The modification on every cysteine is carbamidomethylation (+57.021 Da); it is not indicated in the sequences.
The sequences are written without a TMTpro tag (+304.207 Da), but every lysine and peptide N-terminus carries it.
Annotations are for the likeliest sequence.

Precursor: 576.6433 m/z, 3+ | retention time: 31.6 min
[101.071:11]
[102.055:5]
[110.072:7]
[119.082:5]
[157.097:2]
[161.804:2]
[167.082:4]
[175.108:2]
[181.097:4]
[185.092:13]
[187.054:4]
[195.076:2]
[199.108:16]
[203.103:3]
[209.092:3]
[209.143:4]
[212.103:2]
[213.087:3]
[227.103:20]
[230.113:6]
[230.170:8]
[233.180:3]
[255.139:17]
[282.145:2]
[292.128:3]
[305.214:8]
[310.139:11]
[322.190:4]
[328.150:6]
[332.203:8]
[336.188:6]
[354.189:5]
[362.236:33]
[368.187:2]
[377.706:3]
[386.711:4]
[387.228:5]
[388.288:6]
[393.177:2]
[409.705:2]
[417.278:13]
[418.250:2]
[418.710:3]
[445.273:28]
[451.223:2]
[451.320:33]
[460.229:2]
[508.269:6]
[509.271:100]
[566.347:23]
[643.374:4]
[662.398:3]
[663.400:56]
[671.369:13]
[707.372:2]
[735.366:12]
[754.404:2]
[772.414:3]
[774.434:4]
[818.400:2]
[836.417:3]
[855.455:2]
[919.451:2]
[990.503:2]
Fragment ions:
101.071: imm Q
102.055: imm E
175.108: TT-CO internal
185.092: PD-CO internal
199.108: PE-CO internal
203.103: TT internal
209.092: PE-H2O internal
212.103: TQ-H2O internal
213.087: PD internal
227.103: PE internal
230.113: TQ internal
305.214: cleaved tag
310.139: PET-H2O internal
328.150: PET internal
332.203: y3²⁺
362.236: b1
387.228: y4-H2O²⁺
445.273: b2-CH4SO
451.320: y1
509.271: b2
566.347: y2
663.400: y3
671.369: b4-CH4SO
707.372: a4
735.366: b4
772.414: b5-CH4SO
774.434: y4-NH3
818.400: b5-H2O
836.417: b5
919.451: b6-H2O
Candidate peptides:
- GM(+15.99)PETTQPDK (confidence 0.99)
Modified residues: oxidation on M2; Chemical formula: C61[13C]14H124N14[15N]4O25S; Protein: BAG family molecular chaperone regulator 3 (BAG3, O95817)

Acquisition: The sample originates from Homo sapiens. Experimental condition: strain: PC3; fraction: 7. Protease: trypsin. Instrument: Q Exactive; fragmentation: HCD.